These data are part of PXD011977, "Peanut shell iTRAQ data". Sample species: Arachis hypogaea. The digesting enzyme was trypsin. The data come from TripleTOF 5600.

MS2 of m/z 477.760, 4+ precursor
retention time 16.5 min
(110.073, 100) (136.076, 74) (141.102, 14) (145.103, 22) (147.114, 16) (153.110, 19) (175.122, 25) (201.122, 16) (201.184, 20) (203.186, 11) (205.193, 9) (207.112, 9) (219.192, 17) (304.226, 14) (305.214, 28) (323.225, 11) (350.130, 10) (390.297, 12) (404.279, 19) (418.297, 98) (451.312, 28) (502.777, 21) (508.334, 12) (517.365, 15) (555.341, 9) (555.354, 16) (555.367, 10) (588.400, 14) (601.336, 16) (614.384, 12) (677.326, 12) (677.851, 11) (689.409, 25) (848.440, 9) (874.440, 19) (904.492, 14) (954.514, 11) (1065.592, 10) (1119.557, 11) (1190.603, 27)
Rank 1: (+304.21)-LHYADLSDASSLRR (very strong)
Theoretical neutral mass: 1907.0168 Da; Share of listed intensity explained: 61%; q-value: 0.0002; Order taken from the database: L6-D8, A9-R13
Assignments: imm. H = 110.073 | imm. Y = 136.076 | y1 = 175.122 | int. LS = 201.122 | tag ion = 305.214 | a1 = 390.297 | b1 = 418.297 | y9 2+ = 502.777 | b2 = 555.354 | y5-NH3 = 601.336 | y6 = 689.409 | y8-NH3 = 874.440 | b5 = 904.492 | parent 2+ = 954.514 | y10 = 1119.557 | y11 = 1190.603